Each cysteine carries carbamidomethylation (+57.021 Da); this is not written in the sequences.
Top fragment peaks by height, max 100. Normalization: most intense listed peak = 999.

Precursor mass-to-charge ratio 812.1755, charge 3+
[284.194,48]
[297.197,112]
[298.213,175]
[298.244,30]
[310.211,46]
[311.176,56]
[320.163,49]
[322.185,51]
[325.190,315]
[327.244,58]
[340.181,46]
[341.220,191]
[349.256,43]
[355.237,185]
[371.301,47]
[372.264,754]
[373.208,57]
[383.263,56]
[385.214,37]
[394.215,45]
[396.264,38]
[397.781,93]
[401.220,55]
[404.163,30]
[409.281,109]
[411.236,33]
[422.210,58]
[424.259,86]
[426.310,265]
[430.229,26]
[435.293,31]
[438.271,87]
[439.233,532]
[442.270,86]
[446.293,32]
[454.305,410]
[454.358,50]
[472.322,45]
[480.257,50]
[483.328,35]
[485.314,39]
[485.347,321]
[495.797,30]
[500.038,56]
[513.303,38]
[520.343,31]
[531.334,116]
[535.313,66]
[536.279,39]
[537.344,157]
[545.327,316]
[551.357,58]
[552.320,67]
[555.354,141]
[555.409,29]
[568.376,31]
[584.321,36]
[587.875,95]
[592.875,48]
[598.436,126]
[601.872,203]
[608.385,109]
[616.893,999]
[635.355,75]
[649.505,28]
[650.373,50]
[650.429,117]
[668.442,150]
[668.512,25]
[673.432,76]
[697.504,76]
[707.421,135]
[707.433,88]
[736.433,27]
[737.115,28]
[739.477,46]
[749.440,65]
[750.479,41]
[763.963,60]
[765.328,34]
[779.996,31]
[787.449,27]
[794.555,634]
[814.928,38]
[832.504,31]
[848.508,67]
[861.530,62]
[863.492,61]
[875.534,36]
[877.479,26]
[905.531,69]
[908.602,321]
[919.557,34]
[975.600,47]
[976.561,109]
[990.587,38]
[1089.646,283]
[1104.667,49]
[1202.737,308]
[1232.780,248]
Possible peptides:
1. LLAGVTIAHGGVIPNINPVLLPKK - 65%
2. LLAGVTIAHGGVLPNINPVLLPKK - 30%
The I/L forms fit the peaks equally well.
Matched peaks, assuming the first: 298.213 [b3]; 311.176 [internal NPV]; 325.190 [internal IPN]; 327.244 [a4]; 341.220 [internal LAGV]; 349.256 [y6++]; 355.237 [b4]; 372.264 [y3]; 397.781 [y7++]; 424.259 [internal VIPN]; 426.310 [a5]; 438.271 [internal IPNI]; 439.233 [internal PNIN]; 446.293 [y8-NH3++]; 454.305 [b5]; 485.347 [y4]; 495.797 [b11++]; 537.344 [b6-H2O]; 545.327 [b12++]; 555.354 [b6]; 568.376 [y10++]; 592.875 [b13-H2O++]; 598.436 [y5]; 601.872 [b13++]; 608.385 [y11-NH3++]; 616.893 [y11++]; 635.355 [internal PNINPV]; 650.429 [b7-H2O]; 668.442 [b7]; 673.432 [y12++]; 697.504 [y6]; 707.421 [b15++]; 739.477 [b8]; 763.963 [b16++]; 779.996 [y15++]; 794.555 [y7]; 875.534 [y17-NH3++]; 908.602 [y8]; 975.600 [b20++]; 990.587 [b11]; 1089.646 [b12]; 1104.667 [y22++]; 1202.737 [b13]; 1232.780 [y11]

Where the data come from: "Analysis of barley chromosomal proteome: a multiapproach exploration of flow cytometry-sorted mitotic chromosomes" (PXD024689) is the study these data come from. Source organism: Hordeum vulgare. The proteins underwent trypsin digestion. Instrument used: maXis.